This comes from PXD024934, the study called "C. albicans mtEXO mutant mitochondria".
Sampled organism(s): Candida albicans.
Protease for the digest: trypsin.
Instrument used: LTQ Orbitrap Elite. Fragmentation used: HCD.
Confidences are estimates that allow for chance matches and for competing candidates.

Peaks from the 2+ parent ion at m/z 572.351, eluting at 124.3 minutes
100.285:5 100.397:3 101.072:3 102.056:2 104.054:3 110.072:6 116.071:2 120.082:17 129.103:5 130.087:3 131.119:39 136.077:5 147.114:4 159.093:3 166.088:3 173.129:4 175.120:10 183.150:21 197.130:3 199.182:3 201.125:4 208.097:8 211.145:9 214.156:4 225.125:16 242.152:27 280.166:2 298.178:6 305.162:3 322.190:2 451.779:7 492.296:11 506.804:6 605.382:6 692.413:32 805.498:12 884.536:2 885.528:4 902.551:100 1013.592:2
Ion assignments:
175.120,y1 +R
322.190,y2 +F
492.296,y4 +GL
605.382,y5 +L
692.413,y6 +S
805.498,y7 +L
902.551,y8 +P
451.779,y8²⁺
242.152,b2 +IQ
305.162,y2-NH3
884.536,y8-H2O
885.528,y8-NH3
1013.592,y9-NH3
506.804,y9-H2O²⁺
225.125,b2-NH3
214.156,a2
173.129,internal LS-CO
183.150,internal PL-CO
201.125,internal LS
211.145,internal PL
280.166,internal PLS-H2O
298.178,internal PLS
101.072,Q immonium
120.082,F immonium
Top candidate: IQPLSLGLFR (prob. 0.99)
Elemental formula: C54H90N14O13 | Theoretical neutral mass: 1142.6812 Da | Protein match: Glutathione synthetase (GSH2, Q5A359) | Position in protein: 112-121 | Protein's organism: Candida albicans | Measured neutral mass: 1142.687 Da